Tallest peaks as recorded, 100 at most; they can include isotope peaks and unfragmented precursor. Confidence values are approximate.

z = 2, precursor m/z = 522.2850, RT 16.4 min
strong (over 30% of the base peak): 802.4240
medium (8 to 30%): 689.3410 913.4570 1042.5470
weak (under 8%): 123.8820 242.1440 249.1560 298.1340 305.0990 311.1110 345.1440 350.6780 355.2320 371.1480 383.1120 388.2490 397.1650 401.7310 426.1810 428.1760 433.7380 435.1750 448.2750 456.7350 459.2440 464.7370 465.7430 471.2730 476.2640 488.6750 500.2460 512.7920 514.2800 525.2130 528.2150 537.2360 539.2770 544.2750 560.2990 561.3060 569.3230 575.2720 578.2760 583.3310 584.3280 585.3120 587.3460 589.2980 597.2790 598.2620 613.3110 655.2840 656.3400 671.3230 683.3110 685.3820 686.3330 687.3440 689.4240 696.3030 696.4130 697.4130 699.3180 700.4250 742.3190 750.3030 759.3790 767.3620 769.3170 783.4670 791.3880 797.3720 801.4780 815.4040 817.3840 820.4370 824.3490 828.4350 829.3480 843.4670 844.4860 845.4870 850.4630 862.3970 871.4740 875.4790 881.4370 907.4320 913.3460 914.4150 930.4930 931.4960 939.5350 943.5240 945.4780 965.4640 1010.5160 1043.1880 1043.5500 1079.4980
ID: LQLEENVAK
Reliability: 99%
Mods: none
Protein: DUF3835 domain-containing protein (PDIGIT_LOCUS5266, A0A9W4UA25)
Protein's organism: Periconia digitata
Measured neutral mass: 1042.555 Da
Ions assigned:
ion	m/z
b2	242.1440
b3	355.2320
y8-H2O++	456.7350
y8++	465.7430
y5	560.2990
y5 13C	561.3060
b5	613.3110
y6-H2O	671.3230
y6	689.3410
y7	802.4240
y8-NH3	913.4570
y8	930.4930
y8 13C	931.4960

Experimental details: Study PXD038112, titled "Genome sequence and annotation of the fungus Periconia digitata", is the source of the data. The sample comes from Periconia digitata. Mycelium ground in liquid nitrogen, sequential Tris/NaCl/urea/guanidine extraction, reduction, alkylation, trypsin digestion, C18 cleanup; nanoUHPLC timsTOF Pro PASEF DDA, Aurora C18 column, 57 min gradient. The proteins were cleaved with trypsin. Mass spectrometer used: timsTOF Pro.